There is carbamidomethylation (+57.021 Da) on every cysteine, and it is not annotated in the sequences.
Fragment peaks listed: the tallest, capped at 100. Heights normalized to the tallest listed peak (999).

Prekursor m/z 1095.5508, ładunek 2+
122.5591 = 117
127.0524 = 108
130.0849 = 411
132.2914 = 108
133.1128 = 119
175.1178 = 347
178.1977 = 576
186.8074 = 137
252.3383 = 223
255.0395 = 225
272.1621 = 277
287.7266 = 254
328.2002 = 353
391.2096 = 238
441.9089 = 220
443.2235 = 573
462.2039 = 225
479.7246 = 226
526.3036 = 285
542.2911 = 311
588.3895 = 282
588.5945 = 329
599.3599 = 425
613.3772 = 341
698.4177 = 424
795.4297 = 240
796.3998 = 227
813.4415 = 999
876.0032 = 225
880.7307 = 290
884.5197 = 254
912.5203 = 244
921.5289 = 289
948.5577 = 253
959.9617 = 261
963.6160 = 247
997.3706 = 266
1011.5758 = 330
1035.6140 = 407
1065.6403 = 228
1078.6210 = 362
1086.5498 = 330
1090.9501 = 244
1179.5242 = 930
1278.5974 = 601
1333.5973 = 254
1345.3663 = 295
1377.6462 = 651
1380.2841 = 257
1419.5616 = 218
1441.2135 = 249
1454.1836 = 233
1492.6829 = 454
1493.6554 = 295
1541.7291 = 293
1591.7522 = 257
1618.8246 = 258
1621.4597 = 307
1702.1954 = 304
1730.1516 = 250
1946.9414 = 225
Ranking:
#1 K[+28.0313]DGNK[+28.0313]VDVVGATQGQAGSCSR [speculative]
#2 [+28.0313]-KDGNK[+28.0313]VDVVGATQGQAGSCSR [speculative]
Localization is not certain.
Precursor neutral mass: 2189.087 Da
Peak assignments (best match):
* 175.1178 = y1
* 1179.5242 = y12
* 1278.5974 = y13
* 1377.6462 = y14
* 1492.6829 = y15
* 1591.7522 = y16
* 959.9617 = y19^2
* 272.1621 = b2
* 443.2235 = b4
* 599.3599 = b5
* 698.4177 = b6
* 813.4415 = b7
* 912.5203 = b8
* 1011.5758 = b9
* 795.4297 = b7-H2O
* 884.5197 = a8
* 1086.5498 = p-H2O^2
* 328.2002 = int GNK[+28.0313]

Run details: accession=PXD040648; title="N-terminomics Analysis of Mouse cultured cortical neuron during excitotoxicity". In terms of species, the sample is from Mus musculus. Cleavage enzyme: trypsin. The fragmentation method was HCD, and the measurements were made on LTQ Orbitrap.